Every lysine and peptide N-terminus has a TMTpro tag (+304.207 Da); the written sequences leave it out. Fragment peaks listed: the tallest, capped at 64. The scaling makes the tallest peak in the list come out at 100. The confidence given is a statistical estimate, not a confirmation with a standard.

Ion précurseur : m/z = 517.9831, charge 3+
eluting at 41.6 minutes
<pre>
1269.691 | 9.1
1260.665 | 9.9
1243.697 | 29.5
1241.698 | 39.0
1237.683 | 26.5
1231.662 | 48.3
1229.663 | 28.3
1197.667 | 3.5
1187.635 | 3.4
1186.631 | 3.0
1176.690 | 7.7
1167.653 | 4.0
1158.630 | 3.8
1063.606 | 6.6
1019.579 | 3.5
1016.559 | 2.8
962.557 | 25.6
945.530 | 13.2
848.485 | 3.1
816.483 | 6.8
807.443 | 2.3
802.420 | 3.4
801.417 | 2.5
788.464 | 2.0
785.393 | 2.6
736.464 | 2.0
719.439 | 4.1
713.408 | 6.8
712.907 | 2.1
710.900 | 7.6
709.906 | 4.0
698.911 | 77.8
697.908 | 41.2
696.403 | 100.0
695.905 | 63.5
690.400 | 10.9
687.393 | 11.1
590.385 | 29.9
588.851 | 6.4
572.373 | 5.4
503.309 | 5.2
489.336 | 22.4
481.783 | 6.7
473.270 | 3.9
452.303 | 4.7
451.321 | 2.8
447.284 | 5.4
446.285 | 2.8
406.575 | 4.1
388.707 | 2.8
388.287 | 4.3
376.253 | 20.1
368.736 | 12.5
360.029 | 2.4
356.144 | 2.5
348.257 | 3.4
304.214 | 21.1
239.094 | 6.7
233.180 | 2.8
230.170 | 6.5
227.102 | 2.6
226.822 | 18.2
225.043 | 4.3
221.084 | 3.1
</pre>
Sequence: ALTPEEKR
Confidence in the match: 0.99
Modified residues: only the fixed ones
Calculated mass: 1550.9277 Da
Cleavages seen: 5 of 7
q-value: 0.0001
From protein: Uncharacterized protein (Bd2738, Q6MJN4)
Location: 144-151
Taxon: Bdellovibrio bacteriovorus
Fragment annotation:
<pre>
1269.691 | 9.1 <unassigned>
1260.665 | 9.9 <unassigned>
1243.697 | 29.5 <unassigned>
1241.698 | 39.0 <unassigned>
1237.683 | 26.5 <unassigned>
1231.662 | 48.3 <unassigned>
1229.663 | 28.3 <unassigned>
1197.667 | 3.5 <unassigned>
1187.635 | 3.4 <unassigned>
1186.631 | 3.0 <unassigned>
1176.690 | 7.7 <y7>
1167.653 | 4.0 <unassigned>
1158.630 | 3.8 <unassigned>
1063.606 | 6.6 <y6>
1019.579 | 3.5 <unassigned>
1016.559 | 2.8 <unassigned>
962.557 | 25.6 <y5>
945.530 | 13.2 <b6>
848.485 | 3.1 <y4-NH3>
816.483 | 6.8 <b5>
807.443 | 2.3 <unassigned>
802.420 | 3.4 <unassigned>
801.417 | 2.5 <unassigned>
788.464 | 2.0 <unassigned>
785.393 | 2.6 <unassigned>
736.464 | 2.0 <y3>
719.439 | 4.1 <y3-NH3>
713.408 | 6.8 <unassigned>
712.907 | 2.1 <unassigned>
710.900 | 7.6 <unassigned>
709.906 | 4.0 <unassigned>
698.911 | 77.8 <unassigned>
697.908 | 41.2 <unassigned>
696.403 | 100.0 <unassigned>
695.905 | 63.5 <unassigned>
690.400 | 10.9 <unassigned>
687.393 | 11.1 <unassigned>
590.385 | 29.9 <b3>
588.851 | 6.4 <y7++>
572.373 | 5.4 <b3-H2O>
503.309 | 5.2 <unassigned>
489.336 | 22.4 <b2>
481.783 | 6.7 <y5++>
473.270 | 3.9 <y5-NH3++>
452.303 | 4.7 <unassigned>
451.321 | 2.8 <unassigned>
447.284 | 5.4 <unassigned>
446.285 | 2.8 <unassigned>
406.575 | 4.1 <unassigned>
388.707 | 2.8 <unassigned>
388.287 | 4.3 <unassigned>
376.253 | 20.1 <b1>
368.736 | 12.5 <y3++>
360.029 | 2.4 <unassigned>
356.144 | 2.5 <internal-PEE>
348.257 | 3.4 <a1>
304.214 | 21.1 <y2++>
239.094 | 6.7 <unassigned>
233.180 | 2.8 <unassigned>
230.170 | 6.5 <unassigned>
227.102 | 2.6 <unassigned>
226.822 | 18.2 <unassigned>
225.043 | 4.3 <unassigned>
221.084 | 3.1 <unassigned>
</pre>

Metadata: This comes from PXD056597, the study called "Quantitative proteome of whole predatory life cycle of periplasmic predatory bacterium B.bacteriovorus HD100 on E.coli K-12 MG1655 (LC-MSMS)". Taxon: Bdellovibrio bacteriovorus HD100. Recorded for this sample: strain: HD100 and K-12 MG1655; material: cell pellet; genotype: wild type; medium: Ca/HEPES buffer. Proteolytic enzyme: trypsin. Data were collected on Orbitrap Fusion Lumos.